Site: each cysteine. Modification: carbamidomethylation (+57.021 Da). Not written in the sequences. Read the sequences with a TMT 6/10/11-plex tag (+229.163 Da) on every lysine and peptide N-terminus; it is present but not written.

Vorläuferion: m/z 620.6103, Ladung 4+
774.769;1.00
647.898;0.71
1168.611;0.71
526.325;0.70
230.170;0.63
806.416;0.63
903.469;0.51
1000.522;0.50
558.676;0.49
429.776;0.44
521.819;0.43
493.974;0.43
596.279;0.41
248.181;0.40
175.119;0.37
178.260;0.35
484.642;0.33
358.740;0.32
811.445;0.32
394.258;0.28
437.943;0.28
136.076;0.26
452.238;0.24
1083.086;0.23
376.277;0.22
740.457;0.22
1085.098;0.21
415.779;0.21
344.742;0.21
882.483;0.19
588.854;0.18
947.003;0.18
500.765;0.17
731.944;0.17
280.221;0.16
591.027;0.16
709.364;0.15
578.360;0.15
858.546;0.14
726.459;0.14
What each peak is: 175.119 (y1), 596.279 (y6), 709.364 (y7), 806.416 (y8), 903.469 (y9), 452.238 (y9^2+), 1000.522 (y10), 500.765 (y10^2+), 1168.611 (y12), 811.445 (y16^2+), 882.483 (y18^2+), 947.003 (y19^2+), 358.740 (b2^2+), 394.258 (b3^2+), 858.546 (b4), 429.776 (b4^2+), 521.819 (b6^2+), 578.360 (b7^2+), 437.943 (b8^3+), 740.457 (b10^2+), 493.974 (b10^3+), 526.325 (b11^3+), 558.676 (b12^3+), 591.027 (b13^3+), 647.898 (b8-17^2+), 731.944 (b10-17^2+), 136.076 (immonium Y), 230.170 (tag ion)
Likeliest peptide: KEAAPSLRPAPPPISGGGYR
Assignment confidence: 0.99
PTMs: only the fixed ones | Formula: C106[13C]8H185N29[15N]2O30 | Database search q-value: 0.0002 | Protein: Fibrinogen beta chain (Fgb, A0A061ILB2) | Measured neutral mass: 2478.412 Da

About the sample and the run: The sample was taken from Cricetulus griseus. Protease for the digest: trypsin. The spectra come from Orbitrap Fusion Lumos, and fragmentation was by HCD.